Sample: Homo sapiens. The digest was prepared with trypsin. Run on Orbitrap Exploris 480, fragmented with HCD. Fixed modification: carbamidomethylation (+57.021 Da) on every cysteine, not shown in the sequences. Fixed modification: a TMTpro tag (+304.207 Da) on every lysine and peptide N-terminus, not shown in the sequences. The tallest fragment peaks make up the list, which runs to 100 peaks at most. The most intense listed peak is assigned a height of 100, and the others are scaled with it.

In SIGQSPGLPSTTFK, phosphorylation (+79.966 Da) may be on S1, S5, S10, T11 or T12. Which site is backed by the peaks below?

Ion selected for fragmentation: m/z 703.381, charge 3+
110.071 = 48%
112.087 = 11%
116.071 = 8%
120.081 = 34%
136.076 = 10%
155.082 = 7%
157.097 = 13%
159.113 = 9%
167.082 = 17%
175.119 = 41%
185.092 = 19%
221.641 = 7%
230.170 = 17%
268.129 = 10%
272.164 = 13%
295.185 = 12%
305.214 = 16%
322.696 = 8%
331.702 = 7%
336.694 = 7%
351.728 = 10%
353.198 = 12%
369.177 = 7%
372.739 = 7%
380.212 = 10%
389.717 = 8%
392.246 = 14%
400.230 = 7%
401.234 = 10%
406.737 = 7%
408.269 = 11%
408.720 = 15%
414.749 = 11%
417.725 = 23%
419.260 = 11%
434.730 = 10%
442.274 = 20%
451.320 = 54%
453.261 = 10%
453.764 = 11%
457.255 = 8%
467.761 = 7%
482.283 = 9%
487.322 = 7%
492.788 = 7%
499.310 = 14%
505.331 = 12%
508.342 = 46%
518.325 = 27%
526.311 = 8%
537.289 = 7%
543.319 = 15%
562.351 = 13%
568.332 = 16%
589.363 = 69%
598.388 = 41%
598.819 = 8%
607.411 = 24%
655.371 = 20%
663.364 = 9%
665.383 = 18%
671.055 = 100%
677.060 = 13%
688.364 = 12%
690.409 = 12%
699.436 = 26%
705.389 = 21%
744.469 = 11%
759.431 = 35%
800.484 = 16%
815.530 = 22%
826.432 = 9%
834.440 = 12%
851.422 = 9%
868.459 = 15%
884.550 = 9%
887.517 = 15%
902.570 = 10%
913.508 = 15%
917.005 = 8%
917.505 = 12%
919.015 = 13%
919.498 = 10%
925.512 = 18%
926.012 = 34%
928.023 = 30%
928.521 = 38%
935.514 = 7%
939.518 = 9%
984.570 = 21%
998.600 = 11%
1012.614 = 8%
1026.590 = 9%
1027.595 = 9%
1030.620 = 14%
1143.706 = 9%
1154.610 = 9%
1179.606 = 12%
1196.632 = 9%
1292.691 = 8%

The signal assigned to b1 at 392.246, b2 at 505.331 and b3 at 562.351 is compatible with S5 and not with S1. A modification at S5 accounts for y6 2+ at 492.788, y5 at 887.517 and y6 at 984.570, whereas one at S10 does not. The ion evidence from y4 at 800.484, y5 at 887.517 and y6 at 984.570 matches a modified S5 and not a modification on T11. S5 carries the modification: SIGQS[Phospho]PGLPSTTFK.

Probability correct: 99%
Interpreted peaks:
mz,ion
120.081,imm F
305.214,whole tag
392.246,b1
451.320,y1
487.322,b2-H2O
492.788,y6 2+
505.331,b2
562.351,b3
598.388,y2
690.409,b4
699.436,y3
759.431,b5-H3PO4
800.484,y4
887.517,y5
913.508,b7-H3PO4
984.570,y6
1026.590,b8-H3PO4
1027.595,b8-H3PO4 isotope